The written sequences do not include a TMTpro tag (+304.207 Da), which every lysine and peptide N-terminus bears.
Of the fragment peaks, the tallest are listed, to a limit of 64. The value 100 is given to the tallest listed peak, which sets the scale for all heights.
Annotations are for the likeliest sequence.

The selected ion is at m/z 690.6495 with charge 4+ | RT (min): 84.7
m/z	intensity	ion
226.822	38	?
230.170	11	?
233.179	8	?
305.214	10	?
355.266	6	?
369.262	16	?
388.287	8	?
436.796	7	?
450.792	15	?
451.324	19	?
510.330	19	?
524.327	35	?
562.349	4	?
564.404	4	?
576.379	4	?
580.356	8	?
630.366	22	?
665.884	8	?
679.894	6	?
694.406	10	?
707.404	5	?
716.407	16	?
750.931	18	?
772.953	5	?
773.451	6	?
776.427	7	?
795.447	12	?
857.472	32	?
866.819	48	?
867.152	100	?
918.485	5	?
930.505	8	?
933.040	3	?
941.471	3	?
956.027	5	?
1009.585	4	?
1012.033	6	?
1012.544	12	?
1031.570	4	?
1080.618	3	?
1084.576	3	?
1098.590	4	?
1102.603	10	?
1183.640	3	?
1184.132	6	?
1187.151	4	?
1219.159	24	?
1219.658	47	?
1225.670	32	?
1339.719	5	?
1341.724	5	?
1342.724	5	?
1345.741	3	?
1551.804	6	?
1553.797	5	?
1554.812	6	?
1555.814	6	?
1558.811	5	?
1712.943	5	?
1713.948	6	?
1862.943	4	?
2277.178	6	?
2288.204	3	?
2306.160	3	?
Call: no reliable match

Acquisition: Protease used: trypsin. Instrument | Orbitrap Fusion Lumos.